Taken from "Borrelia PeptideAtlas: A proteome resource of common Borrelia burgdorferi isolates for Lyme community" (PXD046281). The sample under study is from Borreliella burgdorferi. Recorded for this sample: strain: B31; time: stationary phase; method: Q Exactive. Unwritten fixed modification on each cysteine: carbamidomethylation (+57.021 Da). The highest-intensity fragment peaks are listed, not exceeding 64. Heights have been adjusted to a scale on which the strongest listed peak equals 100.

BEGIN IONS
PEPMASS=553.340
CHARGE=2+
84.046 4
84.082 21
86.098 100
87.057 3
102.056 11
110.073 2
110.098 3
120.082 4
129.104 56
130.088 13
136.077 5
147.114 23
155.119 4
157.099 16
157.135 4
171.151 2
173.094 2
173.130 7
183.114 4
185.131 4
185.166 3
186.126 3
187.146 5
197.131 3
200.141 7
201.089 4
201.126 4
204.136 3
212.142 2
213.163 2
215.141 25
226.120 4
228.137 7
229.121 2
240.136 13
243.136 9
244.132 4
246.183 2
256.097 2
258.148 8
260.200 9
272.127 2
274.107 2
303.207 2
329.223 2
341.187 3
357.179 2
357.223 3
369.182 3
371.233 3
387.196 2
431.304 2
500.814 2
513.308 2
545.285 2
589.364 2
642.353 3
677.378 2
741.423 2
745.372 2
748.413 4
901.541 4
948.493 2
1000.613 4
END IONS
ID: unidentified
Neutral mass: 1104.665 Da